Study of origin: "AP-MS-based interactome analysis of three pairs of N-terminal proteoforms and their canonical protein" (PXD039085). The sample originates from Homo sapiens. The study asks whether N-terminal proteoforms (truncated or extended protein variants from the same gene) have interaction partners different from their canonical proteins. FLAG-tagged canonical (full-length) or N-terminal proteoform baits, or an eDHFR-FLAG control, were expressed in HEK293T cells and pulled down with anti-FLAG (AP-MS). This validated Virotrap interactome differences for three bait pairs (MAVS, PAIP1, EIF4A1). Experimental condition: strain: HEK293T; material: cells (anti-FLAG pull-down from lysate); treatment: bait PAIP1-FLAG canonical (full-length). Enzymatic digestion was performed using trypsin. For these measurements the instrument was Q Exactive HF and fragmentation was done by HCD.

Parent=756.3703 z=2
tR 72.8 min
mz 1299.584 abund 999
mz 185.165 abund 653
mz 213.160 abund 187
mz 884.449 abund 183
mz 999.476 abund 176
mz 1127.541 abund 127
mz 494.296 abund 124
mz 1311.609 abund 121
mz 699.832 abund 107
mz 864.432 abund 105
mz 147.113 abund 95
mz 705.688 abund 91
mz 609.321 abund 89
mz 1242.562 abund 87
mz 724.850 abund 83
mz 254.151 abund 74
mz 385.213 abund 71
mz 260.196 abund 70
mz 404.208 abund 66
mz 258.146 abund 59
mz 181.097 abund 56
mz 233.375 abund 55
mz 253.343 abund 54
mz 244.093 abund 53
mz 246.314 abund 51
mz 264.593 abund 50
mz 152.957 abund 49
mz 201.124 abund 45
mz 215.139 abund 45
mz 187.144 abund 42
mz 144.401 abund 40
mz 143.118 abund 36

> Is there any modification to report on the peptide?
No, there is none to report.

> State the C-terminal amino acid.
Lysine, K.

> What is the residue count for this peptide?
Peptide length = 13 residues.

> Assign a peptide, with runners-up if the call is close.
LVGDQDQFDSFLK, confident, 99%

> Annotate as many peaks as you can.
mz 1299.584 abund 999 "y11+"
mz 185.165 abund 653 "a2+"
mz 213.160 abund 187 "b2+"
mz 884.449 abund 183 "y7+"
mz 999.476 abund 176 "y8+"
mz 1127.541 abund 127 "y9+"
mz 494.296 abund 124 "y4+"
mz 1311.609 abund 121 "?"
mz 699.832 abund 107 "y12++"
mz 864.432 abund 105 "?"
mz 147.113 abund 95 "y1+"
mz 705.688 abund 91 "?"
mz 609.321 abund 89 "y5+"
mz 1242.562 abund 87 "y10+"
mz 724.850 abund 83 "?"
mz 254.151 abund 74 "?"
mz 385.213 abund 71 "?"
mz 260.196 abund 70 "y2+"
mz 404.208 abund 66 "?"
mz 258.146 abund 59 "?"
mz 181.097 abund 56 "?"
mz 233.375 abund 55 "?"
mz 253.343 abund 54 "?"
mz 244.093 abund 53 "internal DQ"
mz 246.314 abund 51 "?"
mz 264.593 abund 50 "?"
mz 152.957 abund 49 "?"
mz 201.124 abund 45 "?"
mz 215.139 abund 45 "?"
mz 187.144 abund 42 "?"
mz 144.401 abund 40 "?"
mz 143.118 abund 36 "?"